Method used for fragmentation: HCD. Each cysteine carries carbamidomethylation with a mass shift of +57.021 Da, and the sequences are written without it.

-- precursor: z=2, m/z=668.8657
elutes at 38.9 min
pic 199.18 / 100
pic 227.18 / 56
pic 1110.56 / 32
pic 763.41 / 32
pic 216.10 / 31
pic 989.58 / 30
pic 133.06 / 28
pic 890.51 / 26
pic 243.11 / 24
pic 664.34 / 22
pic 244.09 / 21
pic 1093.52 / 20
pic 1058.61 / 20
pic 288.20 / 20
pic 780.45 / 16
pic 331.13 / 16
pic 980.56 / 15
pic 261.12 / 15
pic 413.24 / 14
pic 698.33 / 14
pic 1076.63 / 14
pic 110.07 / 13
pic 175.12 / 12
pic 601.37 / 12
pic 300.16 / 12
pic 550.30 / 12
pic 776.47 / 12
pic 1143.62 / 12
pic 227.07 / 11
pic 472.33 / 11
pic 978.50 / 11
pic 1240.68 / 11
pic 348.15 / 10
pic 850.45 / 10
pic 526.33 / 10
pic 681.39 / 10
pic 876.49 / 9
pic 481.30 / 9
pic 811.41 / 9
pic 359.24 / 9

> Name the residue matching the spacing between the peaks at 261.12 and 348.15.
The spacing of 87.03 matches serine (S), whose residue mass is 87.03.

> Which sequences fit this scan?
LLADLLHNVSQN
Assignment confidence: 0.99

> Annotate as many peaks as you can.
imm H	110.07
y1	133.06
a2	199.18
SQ internal	216.10
b2	227.18
y2-H2O	243.11
y2-NH3	244.09
y2	261.12
LAD internal	300.16
y3-NH3	331.13
y3	348.15
b4	413.24
b5	526.33
y6	698.33
b7	776.47
y7	811.41
b8	890.51
b9	989.58
b10-H2O	1058.61
y10	1110.56

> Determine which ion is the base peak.
m/z 199.18 is labelled a2, which refers to the first 2 residues (LL), charge 1+, minus CO.